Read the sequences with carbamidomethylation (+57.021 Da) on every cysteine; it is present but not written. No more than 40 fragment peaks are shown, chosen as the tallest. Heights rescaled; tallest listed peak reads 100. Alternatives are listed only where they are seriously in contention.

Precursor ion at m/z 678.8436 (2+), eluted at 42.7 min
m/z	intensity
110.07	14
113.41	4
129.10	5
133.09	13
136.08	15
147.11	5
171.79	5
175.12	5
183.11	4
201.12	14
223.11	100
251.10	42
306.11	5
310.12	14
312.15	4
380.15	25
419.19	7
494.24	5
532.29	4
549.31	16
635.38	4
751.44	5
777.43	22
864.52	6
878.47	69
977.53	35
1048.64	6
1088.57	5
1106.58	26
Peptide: SYEVTVENFLR
P(correct): 99%
Modifications: none
Theoretical neutral mass: 1355.6721 Da
Precursor mass error: +0.4 ppm
Explained intensity: 79%
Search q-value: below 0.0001
Species: Mus musculus
Assignments:
110.07	14	?
113.41	4	?
129.10	5	?
133.09	13	?
136.08	15	imm(Y)
147.11	5	?
171.79	5	?
175.12	5	y1
183.11	4	internal-VT-H2O
201.12	14	internal-VT
223.11	100	a2
251.10	42	b2
306.11	5	?
310.12	14	?
312.15	4	?
380.15	25	b3
419.19	7	?
494.24	5	?
532.29	4	y4-NH3
549.31	16	y4
635.38	4	?
751.44	5	?
777.43	22	y6
864.52	6	?
878.47	69	y7
977.53	35	y8
1048.64	6	?
1088.57	5	y9-H2O
1106.58	26	y9

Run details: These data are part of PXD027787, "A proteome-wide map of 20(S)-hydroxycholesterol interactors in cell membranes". The biological source of the sample is Mus musculus. Experimental condition: strain: NIH3T3; material: cell lysate; extract: biotinylated 20(S)-hydroxycholesterol probe pulldown. The digesting enzyme was trypsin. Ions fragmented via HCD.